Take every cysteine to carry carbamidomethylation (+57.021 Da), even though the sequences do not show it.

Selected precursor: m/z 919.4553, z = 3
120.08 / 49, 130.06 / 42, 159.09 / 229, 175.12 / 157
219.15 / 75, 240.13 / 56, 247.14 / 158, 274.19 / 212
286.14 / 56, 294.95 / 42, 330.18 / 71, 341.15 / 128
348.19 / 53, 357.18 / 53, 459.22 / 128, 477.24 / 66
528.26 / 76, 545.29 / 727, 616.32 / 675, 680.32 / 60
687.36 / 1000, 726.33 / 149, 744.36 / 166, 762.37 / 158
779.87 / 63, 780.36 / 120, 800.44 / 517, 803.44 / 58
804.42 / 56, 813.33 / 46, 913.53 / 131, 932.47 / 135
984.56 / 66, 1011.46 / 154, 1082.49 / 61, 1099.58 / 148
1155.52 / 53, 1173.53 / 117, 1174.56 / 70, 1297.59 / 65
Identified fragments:
175.12: y1 +R
545.29: y5
616.32: y6 +A
687.36: y7 +A
800.44: y8 +L
913.53: y9 +L
984.56: y10 +A
1099.58: y11 +D
247.14: b2 +VF
348.19: b3 +T
477.24: b4 +E
762.37: b7 +PTS
1173.53: b11
528.26: y5-NH3
330.18: b3-H2O
459.22: b4-H2O
744.36: b7-H2O
1155.52: b11-H2O
219.15: a2
240.13: int AAP
286.14: int PTS
341.15: int PQD
357.18: int AVDA
726.33: int PQDAWQ
120.08: F immonium
159.09: W immonium
Assignment: VFTEPTSPQDAWQAVDALLAAPAAMR (90%)
PTMs: none; Molecular formula: C123H190N32O38S; Theoretical neutral mass: 2755.3640 Da; Explained intensity: 82%; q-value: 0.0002; Protein match: Ribonuclease VapC43 (vapC43, P9WF55); Position in protein: 56-81; Neutral mass: 2755.344 Da

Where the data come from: Sample organism: Mycobacterium tuberculosis TBR27. Recorded for this sample: material: inner membrane domain fraction; medium: Middlebrook 7H9 with OADC. The proteins underwent trypsin digestion. The mass spectrometer was Q Exactive.